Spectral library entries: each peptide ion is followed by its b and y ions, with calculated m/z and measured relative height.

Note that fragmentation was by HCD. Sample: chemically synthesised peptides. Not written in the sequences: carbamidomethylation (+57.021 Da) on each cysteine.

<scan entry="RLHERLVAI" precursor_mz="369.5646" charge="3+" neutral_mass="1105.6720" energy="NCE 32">
<productMz>132.102 203.139 204.129 268.651 270.192 346.701 403.243 407.251 452.777 488.296 536.294 571.393 692.395 700.435 805.479 904.548</productMz>
<rel_int>340 90 30 20 80 1000 480 60 690 230 70 10 10 40 10 20</rel_int>
<ion>"y1" "y2" "b3^2" "b4^2" "b2" "b5^2" "b6^2" "b3" "b7^2" "b8^2" "b4" "y5" "b5" "y6" "b6" "b7"</ion>
</scan>

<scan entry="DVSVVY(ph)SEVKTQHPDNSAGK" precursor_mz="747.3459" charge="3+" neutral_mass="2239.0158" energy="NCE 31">
<productMz>147.113 204.134 215.103 275.171 302.135 344.667 362.203 401.203 413.196 476.246 500.271 527.749 591.273 591.797 641.331 688.326 705.852 749.368 825.385 870.883 920.417 953.444 969.951 1013.468 1054.491 1182.586 1281.655 1497.729</productMz>
<rel_int>50 80 460 60 370 40 60 100 50 200 40 30 40 120 130 850 70 390 200 790 1000 70 260 770 260 160 50 30</rel_int>
<ion>"y1" "y2" "b2" "y3" "b3" "y7^2" "y4" "b4" "y8^2" "y5" "b5" "y10^2" "y6" "y11^2" "y12^2" "y7" "y13^2" "y14^2" "y8" "y15^2" "y16^2" "y9" "y17^2" "y18^2" "y10" "y11" "y12" "y14"</ion>
</scan>

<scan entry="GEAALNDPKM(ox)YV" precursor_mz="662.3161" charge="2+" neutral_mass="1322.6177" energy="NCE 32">
<productMz>118.086 187.071 258.108 281.150 329.146 428.185 442.230 556.273 653.333 671.299 768.360 882.403 896.447 995.487 1043.483 1066.524 1137.561 1206.546</productMz>
<rel_int>60 700 900 190 400 140 80 100 1000 50 120 250 60 160 100 80 50 40</rel_int>
<ion>"y1" "b2" "b3" "y2" "b4" "y3" "b5" "b6" "y5" "b7" "y6" "y7" "b9" "y8" "b10" "y9" "y10" "b11"</ion>
</scan>

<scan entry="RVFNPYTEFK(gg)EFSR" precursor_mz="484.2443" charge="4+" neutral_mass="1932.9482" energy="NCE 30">
<productMz>175.119 256.177 259.148 262.151 307.674 390.704 403.245 409.219 439.730 464.238 473.230 517.288 528.759 538.262 577.785 579.283 593.290 660.815 709.341 777.404 780.400 927.468 1056.511 1157.559 1320.622</productMz>
<rel_int>50 120 20 110 40 50 220 280 10 170 30 1000 10 380 20 140 30 40 100 20 120 180 40 40 10</rel_int>
<ion>"y1" "b2" "b4^2" "y2" "b5^2" "y5^2" "b3" "y3" "b7^2" "y6^2" "y10^3" "b4" "y7^2" "y4" "b9^2" "y8^2" "y13^3" "y9^2" "y10^2" "b6" "y5" "y6" "y7" "y8" "y9"</ion>
</scan>

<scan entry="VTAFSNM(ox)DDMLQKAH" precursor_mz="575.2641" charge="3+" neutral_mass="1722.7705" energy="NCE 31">
<productMz>156.077 201.123 227.114 272.160 298.679 355.209 364.200 421.713 479.227 483.267 552.744 596.352 609.766 653.282 726.816 762.334 812.858 842.419 957.446 1104.481 1218.524 1305.556 1452.625</productMz>
<rel_int>1000 460 280 20 20 240 20 10 20 170 90 150 160 540 400 400 190 80 100 40 30 60 10</rel_int>
<ion>"y1" "b2" "y2" "b3" "y5^2" "y3" "y6^2" "y7^2" "y8^2" "y4" "y9^2" "y5" "y10^2" "y11^2" "y12^2" "y13^2" "y14^2" "y7" "y8" "y9" "y10" "y11" "y12"</ion>
</scan>

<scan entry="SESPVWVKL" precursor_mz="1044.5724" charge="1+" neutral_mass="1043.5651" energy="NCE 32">
<productMz>217.082 260.197 304.114 359.265 401.167 500.235 545.345 686.314 741.466 785.383 828.498</productMz>
<rel_int>80 600 250 230 260 790 490 1000 330 750 180</rel_int>
<ion>"b2" "y2" "b3" "y3" "b4" "b5" "y4" "b6" "y6" "b7" "y7"</ion>
</scan>

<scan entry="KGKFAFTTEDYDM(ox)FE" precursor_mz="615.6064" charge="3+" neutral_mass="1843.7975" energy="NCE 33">
<productMz>148.060 186.124 231.147 295.129 314.219 340.200 390.724 441.248 442.164 461.287 505.769 532.324 563.282 644.814 679.393 702.328 775.845 780.440 881.488 1010.531 1125.557 1288.621 1403.648</productMz>
<rel_int>1000 50 20 810 80 50 50 40 50 60 60 150 590 130 200 940 150 120 60 50 110 20 60</rel_int>
<ion>"y1" "b2" "b4^2" "y2" "b3" "b6^2" "b7^2" "b8^2" "y3" "b4" "b9^2" "b5" "b10^2" "b11^2" "b6" "b12^2" "b13^2" "b7" "b8" "b9" "b10" "b11" "b12"</ion>
</scan>

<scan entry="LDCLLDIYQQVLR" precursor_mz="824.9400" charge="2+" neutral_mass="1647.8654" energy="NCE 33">
<productMz>175.119 229.118 288.203 387.271 389.149 502.233 515.330 615.317 643.389 730.344 806.452 843.428 919.536 1034.563 1147.647 1260.731 1420.762 1535.789</productMz>
<rel_int>150 110 100 80 700 260 140 80 210 100 710 30 410 1000 750 230 40 20</rel_int>
<ion>"y1" "b2" "y2" "y3" "b3" "b4" "y4" "b5" "y5" "b6" "y6" "b7" "y7" "y8" "y9" "y10" "y11" "y12"</ion>
</scan>

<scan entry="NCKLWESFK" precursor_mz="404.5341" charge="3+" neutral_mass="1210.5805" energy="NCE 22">
<productMz>147.113 191.110 255.632 275.081 294.181 348.671 351.673 381.213 403.176 405.213 416.195 469.261 510.256 516.260 549.276 696.335 702.339 809.419</productMz>
<rel_int>150 50 60 110 110 130 70 930 50 350 30 460 940 90 1000 220 30 130</rel_int>
<ion>"y1" "y3^2" "y4^2" "b2" "y2" "y5^2" "b5^2" "y3" "b3" "y6^2" "b6^2" "y7^2" "y4" "b4" "y8^2" "y5" "b5" "y6"</ion>
</scan>

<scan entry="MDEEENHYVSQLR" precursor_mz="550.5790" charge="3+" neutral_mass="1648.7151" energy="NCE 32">
<productMz>175.119 247.075 288.203 376.117 416.262 443.156 451.746 503.294 508.767 573.289 602.362 637.810 702.331 759.845 765.425 885.304 902.484 1145.570 1274.612</productMz>
<rel_int>130 220 50 30 50 10 150 350 110 100 430 180 370 1000 460 10 160 50 10</rel_int>
<ion>"y1" "b2" "y2" "b3" "y3" "b7^2" "y7^2" "y4" "y8^2" "y9^2" "y5" "y10^2" "y11^2" "y12^2" "y6" "b7" "y7" "y9" "y10"</ion>
</scan>

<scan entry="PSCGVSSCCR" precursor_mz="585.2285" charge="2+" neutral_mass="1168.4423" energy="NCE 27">
<productMz>175.119 185.092 335.150 345.123 402.144 493.186 495.180 501.213 536.702 582.212 588.245 669.244 768.313 825.334 985.365 1072.397</productMz>
<rel_int>30 260 30 150 150 290 70 260 110 230 50 1000 190 650 630 620</rel_int>
<ion>"y1" "b2" "y2" "b3" "b4" "y8^2" "y3" "b5" "y9^2" "y4" "b6" "y5" "y6" "y7" "y8" "y9"</ion>
</scan>